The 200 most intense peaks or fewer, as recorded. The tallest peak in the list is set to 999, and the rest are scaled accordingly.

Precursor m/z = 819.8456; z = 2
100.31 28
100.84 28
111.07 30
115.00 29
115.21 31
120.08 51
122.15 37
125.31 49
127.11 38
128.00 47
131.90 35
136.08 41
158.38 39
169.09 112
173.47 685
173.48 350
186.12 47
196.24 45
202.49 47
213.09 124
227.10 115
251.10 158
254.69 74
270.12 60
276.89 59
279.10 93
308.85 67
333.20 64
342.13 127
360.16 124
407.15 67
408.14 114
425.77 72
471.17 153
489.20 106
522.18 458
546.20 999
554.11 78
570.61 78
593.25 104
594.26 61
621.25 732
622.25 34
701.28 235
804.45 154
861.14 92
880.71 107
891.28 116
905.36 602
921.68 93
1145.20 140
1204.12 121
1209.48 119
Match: DYENVIPDFPEDEG
Confidence: 90%
Other possibilities: none
Modified residues: none
Formula: C72H99N15O29
Calculated monoisotopic mass: 1637.6733 Da
Explained intensity: 59%
Backbone bonds with an ion: 6 of 13
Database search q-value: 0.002
Organism: Homo sapiens
Neutral mass: 1637.677 Da
Marked peaks:
120.08,imm(F)
136.08,imm(Y)
213.09,internal-PD
227.10,internal-PE
251.10,a2
279.10,b2
342.13,internal-PED
360.16,internal-PDF
407.15,internal-YEN
408.14,b3
471.17,internal-PEDE
489.20,internal-DFPE
522.18,b4
546.20,y5
593.25,a5
594.26,a5 iso1
621.25,b5
622.25,b5 iso1
701.28,internal-PDFPED
905.36,y8

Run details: The biological source of the sample is Homo sapiens. Peptides presented by HLA-DQ8 were immunopurified from one EBV-transformed B lymphoblastoid cell line to identify linear, spliced and modified peptides. The design is a single sample split into HPLC fractions, with no comparison between conditions. Sample conditions: material: B lymphoblastoid cells (EBV-transformed), HLA-DQ8 immunopurified peptides; extract: anti-HLA-DQ immunoaffinity, acid elution. Proteolytic digestion was not part of the sample preparation. The data come from Orbitrap Fusion.